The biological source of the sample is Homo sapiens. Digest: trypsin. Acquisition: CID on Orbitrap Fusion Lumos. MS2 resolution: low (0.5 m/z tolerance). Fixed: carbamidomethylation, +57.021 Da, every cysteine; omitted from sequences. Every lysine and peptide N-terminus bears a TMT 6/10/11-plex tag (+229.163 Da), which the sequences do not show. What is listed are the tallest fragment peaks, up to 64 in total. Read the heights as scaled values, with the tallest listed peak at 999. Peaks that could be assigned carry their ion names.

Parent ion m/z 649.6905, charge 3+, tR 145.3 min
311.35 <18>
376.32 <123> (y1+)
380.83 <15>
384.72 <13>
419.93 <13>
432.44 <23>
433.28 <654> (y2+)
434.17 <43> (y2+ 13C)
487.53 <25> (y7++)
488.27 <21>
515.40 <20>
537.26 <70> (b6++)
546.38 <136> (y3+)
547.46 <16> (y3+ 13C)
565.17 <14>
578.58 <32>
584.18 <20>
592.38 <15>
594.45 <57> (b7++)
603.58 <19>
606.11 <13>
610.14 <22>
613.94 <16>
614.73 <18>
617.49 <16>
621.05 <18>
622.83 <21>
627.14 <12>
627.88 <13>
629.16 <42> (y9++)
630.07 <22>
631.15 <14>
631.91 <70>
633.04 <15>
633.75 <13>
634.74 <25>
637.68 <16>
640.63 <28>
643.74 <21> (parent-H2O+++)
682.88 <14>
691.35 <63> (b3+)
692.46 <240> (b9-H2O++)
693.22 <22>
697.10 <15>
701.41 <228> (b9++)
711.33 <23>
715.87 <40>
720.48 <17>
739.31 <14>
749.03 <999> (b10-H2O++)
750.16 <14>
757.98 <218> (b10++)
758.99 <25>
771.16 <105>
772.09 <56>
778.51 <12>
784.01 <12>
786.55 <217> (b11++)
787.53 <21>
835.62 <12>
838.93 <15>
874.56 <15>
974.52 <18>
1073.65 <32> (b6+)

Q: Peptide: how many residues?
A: Residues: 12.

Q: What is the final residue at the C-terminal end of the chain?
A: Lysine, K.

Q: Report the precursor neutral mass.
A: 1946.050 Da, from (m/z − 1.00728) × 3.

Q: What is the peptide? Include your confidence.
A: {"DWCPWVNITLGK": "99%"}

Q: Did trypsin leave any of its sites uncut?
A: There are none.

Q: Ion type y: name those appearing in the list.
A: y1, y2, y3, y7 and y9.

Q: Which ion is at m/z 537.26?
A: For m/z 537.26, the assignment is b6++: the first 6 residues (DWCPWV), charge 2+.

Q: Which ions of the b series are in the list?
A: b3, b6, b7, b9, b10 and b11.